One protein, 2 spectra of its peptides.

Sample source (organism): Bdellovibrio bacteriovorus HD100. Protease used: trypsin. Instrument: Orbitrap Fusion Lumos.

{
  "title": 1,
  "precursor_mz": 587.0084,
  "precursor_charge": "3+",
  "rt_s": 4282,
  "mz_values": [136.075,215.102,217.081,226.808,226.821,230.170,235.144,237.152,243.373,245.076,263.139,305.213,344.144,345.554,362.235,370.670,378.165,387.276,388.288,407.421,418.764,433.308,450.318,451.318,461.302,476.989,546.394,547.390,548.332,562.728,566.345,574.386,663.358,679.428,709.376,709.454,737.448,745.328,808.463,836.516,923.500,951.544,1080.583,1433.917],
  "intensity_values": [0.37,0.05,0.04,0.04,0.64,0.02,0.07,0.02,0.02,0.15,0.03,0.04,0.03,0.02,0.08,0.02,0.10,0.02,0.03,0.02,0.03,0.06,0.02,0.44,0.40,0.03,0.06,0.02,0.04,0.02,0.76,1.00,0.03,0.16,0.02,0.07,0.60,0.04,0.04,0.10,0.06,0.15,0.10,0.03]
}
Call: (tmtpro)-GVIYVDEIDK(tmtpro) (99%)
Fragment matches: 136.075 imm Y | 215.102 internal VD | 217.081 internal DE-CO | 235.144 internal YV-CO | 245.076 internal DE | 263.139 internal YV | 305.213 intact tag | 344.144 internal VDE | 362.235 b1 | 378.165 internal YVD | 433.308 a2 | 451.318 y1 | 461.302 b2 | 546.394 a3 | 548.332 y2-H2O | 566.345 y2 | 574.386 b3 | 679.428 y3 | 709.454 a4 | 737.448 b4 | 808.463 y4 | 836.516 b5 | 923.500 y5 | 951.544 b6 | 1080.583 b7

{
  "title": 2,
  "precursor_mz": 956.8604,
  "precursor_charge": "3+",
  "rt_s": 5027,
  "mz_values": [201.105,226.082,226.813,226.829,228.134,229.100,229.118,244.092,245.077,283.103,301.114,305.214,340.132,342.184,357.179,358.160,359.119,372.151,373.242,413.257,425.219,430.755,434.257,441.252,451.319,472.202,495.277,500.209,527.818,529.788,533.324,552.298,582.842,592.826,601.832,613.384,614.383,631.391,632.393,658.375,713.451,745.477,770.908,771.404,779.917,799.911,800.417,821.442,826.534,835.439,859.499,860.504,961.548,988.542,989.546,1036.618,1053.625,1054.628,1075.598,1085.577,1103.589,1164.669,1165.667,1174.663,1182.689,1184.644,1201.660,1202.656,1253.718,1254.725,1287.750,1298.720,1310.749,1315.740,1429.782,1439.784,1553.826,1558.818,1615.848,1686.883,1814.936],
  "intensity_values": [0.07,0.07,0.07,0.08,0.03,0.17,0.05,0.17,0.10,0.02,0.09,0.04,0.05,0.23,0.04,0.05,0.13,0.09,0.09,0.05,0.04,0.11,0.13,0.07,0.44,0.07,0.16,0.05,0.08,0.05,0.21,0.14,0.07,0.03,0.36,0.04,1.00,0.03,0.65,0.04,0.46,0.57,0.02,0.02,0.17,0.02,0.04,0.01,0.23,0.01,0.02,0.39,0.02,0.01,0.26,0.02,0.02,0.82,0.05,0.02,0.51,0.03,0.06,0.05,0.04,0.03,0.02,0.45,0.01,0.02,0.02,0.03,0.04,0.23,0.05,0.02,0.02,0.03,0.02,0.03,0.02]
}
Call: (tmtpro)-EVVIDENVINEGAQPMLVYK(tmtpro) (99%)
Fragment matches: 201.105 internal PM-CO | 226.082 internal EN-H2O | 228.134 internal IN | 229.100 internal PM | 229.118 internal ID | 244.092 internal EN | 245.077 internal DE | 283.103 internal NEG-H2O | 301.114 internal NEG | 305.214 intact tag | 342.184 internal PML | 357.179 internal INE | 358.160 internal IDE | 359.119 internal DEN | 372.151 internal NEGA | 434.257 b1 | 441.252 internal PMLV | 451.319 y1 | 472.202 internal IDEN | 527.818 y6++ | 533.324 b2 | 614.383 y2 | 632.393 b3 | 713.451 y3 | 745.477 b4 | 826.534 y4 | 860.504 b5 | 961.548 a6 | 989.546 b6 | 1054.628 y6 | 1075.598 a7 | 1085.577 b7-H2O | 1103.589 b7 | 1165.667 y7-NH3 | 1174.663 a8 | 1182.689 y7 | 1184.644 b8-H2O | 1202.656 b8 | 1253.718 y8 | 1254.725 y8 13C | 1287.750 a9 | 1298.720 b9-NH3 | 1310.749 y9 | 1315.740 b9 | 1429.782 b10 | 1439.784 y10 | 1553.826 y11 | 1558.818 b11 | 1615.848 b12 | 1686.883 b13 | 1814.936 b14

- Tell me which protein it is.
  ATP-dependent Clp protease ATP-binding subunit ClpX (clpX, Q6MH12).

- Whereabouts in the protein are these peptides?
  GVIYVDEIDK (179-188), EVVIDENVINEGAQPMLVYK (394-413).

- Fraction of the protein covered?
  They account for 30 of the protein's 431 residues (7%).